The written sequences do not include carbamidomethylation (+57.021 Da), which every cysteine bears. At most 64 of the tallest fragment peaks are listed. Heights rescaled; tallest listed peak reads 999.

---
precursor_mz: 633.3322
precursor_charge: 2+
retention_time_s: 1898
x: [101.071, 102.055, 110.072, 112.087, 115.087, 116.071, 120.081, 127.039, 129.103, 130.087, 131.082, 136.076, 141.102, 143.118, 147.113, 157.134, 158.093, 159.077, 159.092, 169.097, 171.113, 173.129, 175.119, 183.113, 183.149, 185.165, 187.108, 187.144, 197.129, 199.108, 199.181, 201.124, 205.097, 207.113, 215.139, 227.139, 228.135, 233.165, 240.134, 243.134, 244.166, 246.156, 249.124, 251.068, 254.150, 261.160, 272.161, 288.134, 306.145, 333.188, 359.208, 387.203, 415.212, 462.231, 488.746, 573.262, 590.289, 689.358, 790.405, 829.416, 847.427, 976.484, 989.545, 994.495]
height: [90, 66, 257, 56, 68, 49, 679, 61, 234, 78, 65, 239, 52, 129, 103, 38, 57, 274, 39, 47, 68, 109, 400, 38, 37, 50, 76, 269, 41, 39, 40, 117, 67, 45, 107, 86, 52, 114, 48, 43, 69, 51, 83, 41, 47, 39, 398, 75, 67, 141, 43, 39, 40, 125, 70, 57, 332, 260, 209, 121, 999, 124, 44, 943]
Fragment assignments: Imm-Q 101.07 | Imm-E 102.06 | Imm-R-NH3 112.09 | Imm-F 120.08 | a2 131.08 | internal GI-CO 143.12 | y1-NH3 158.09 | b2 159.08 | internal GI 171.11 | internal TV-CO 173.13 | y1 175.12 | internal TV-H2O 183.11 | internal TV 201.12 | internal FG 205.10 | internal VQ 228.14 | internal IF-CO 233.17 | a3 244.17 | y2 246.16 | b3-H2O 254.15 | internal IF 261.16 | b3 272.16 | internal FGT-H2O 288.13 | internal FGT 306.15 | y3 333.19 | y8-H2O++ 415.21 | y4 462.23 | y9-H2O++ 488.75 | y5-NH3 573.26 | y5 590.29 | y6 689.36 | y7 790.41 | y8-H2O 829.42 | y8 847.43 | y9-H2O 976.48 | y9 994.50
Sequences that fit:
1. TGIFGTVQESAR, 0.99
Monoisotopic mass: 1264.6412 Da; Explained intensity: 73%; Bonds covered: 10 of 11; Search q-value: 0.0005; Observed mass: 1264.650 Da

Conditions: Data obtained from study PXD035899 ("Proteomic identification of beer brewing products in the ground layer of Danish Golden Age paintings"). Canvas samples extracted in GuHCl/TCEP/CAA/Tris at 80°C, LysC then trypsin digestion, C18 stage-tip cleanup; nanoLC C18 77 min gradient, DDA on Q Exactive HF (pilot top12, main top10) or Q Exactive HF-X. Sample conditions: material: painting ground layer (canvas). Proteolytic enzyme: trypsin. Mass spectrometer: Q Exactive HF. Fragmentation method: HCD.